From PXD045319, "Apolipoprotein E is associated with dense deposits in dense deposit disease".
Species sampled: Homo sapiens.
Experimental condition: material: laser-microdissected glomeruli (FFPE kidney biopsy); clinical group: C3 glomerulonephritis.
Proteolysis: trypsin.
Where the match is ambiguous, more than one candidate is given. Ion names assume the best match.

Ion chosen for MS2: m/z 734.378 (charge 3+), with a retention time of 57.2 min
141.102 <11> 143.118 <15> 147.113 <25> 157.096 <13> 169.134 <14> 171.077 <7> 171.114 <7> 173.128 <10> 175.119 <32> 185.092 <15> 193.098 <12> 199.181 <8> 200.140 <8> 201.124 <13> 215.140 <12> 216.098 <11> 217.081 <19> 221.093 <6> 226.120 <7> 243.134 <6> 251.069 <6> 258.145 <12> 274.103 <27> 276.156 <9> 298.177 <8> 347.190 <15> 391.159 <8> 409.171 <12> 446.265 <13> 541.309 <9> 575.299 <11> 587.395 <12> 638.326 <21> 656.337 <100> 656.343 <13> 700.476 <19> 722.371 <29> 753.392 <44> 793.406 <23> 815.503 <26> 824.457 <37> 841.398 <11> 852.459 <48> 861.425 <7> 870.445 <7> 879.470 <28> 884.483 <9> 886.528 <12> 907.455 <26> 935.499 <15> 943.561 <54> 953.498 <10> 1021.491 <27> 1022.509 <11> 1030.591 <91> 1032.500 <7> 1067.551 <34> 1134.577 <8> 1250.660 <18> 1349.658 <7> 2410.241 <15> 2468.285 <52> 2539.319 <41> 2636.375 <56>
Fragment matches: 656.337 b5; 852.459 b7; 753.392 b6; 824.457 a7; 1067.551 b9; 722.371 y6; 1021.491 y9; 907.455 y8; 147.113 y1; 793.406 y7; 638.326 b5-H2O; 347.190 y3; 935.499 b8-H2O; 446.265 y4; 258.145 y2-H2O; 575.299 y5; 953.498 b8; 276.156 y2; 541.309 b4; 298.177 internal-PVT; 1134.577 y10; 1349.658 y12
Likeliest peptide: LRK(fo)DDPVTNLNNAFEVAEK - 90%
Mods: formylation on K3
Formula: C95H153N27O33
Explained intensity: 41%
Backbone bonds with an ion: 15 of 18
Observed mass: 2200.112 Da
Residues the ladder does not order: L1-D4